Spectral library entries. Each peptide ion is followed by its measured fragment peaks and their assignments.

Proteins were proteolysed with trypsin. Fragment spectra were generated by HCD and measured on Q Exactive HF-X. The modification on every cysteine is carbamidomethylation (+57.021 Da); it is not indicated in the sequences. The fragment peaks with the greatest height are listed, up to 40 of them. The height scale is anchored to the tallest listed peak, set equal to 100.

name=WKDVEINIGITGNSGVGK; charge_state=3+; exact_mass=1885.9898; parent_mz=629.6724
mz         Int. [%]   assignment
--------------------------------
130.065    18
136.076    71
143.118    42
147.113    22         y1
159.092    59         immonium W
173.129    30
175.119    47
187.087    20
200.140    17
201.123    29
204.135    21         y2
221.129    19
228.135    24
234.125    18
262.119    15
290.132    100
318.126    59
411.245    29
447.256    16         y5
544.785    22
553.322    26
583.291    31
618.321    61         y7
652.394    28
658.320    19         b5
679.391    16
712.336    23
719.369    99         y8
771.402    19         b6
826.381    68
832.453    25         y9
838.471    28
871.984    27
872.470    19
885.449    43         b7
889.475    73         y10
925.500    36
939.464    94
1055.537   22
1088.567   33
Estimated confidence: near certain, 99%